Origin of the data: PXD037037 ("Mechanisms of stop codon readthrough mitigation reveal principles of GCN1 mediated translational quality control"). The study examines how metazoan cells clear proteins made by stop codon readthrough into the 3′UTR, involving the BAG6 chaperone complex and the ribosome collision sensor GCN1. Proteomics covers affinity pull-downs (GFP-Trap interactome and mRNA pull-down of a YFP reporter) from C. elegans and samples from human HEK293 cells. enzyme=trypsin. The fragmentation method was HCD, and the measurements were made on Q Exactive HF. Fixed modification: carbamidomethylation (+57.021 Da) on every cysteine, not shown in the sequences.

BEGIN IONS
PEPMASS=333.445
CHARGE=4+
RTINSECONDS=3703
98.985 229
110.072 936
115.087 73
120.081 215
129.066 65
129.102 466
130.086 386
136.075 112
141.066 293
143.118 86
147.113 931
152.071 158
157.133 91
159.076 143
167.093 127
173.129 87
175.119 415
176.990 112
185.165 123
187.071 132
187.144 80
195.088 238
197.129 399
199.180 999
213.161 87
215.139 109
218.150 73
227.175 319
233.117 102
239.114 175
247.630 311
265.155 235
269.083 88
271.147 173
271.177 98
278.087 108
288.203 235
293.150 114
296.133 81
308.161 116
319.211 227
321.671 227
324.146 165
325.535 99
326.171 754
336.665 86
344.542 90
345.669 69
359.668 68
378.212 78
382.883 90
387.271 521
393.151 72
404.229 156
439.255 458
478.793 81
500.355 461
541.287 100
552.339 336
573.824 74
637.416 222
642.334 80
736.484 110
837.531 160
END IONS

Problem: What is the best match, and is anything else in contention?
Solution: IADGHTVHLVIR
How sure: near certain
Could also be: none found

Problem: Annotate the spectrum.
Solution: 110.072 -> Imm-H | 157.133 -> a2 | 175.119 -> y1 | 271.177 -> y2-NH3 | 288.203 -> y2 | 319.211 -> y5²⁺ | 325.535 -> y8³⁺ | 344.542 -> y9³⁺ | 382.883 -> y10³⁺ | 387.271 -> y3 | 478.793 -> y8-H2O²⁺ | 500.355 -> y4 | 573.824 -> y10²⁺ | 637.416 -> y5 | 736.484 -> y6 | 837.531 -> y7

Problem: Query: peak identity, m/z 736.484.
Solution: m/z 736.484 corresponds to y6, i.e. the last 6 residues (VHLVIR), charge 1+.

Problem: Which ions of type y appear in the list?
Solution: y1, y2, y3, y4, y5, y6, y7, y8, y9 and y10.

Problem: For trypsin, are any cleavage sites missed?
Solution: No missed sites.

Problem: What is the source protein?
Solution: Ubiquilin (ubql-1, G5EFF7, Caenorhabditis elegans), residues 68 to 79; the same sequence is also encoded elsewhere (other genes: 1).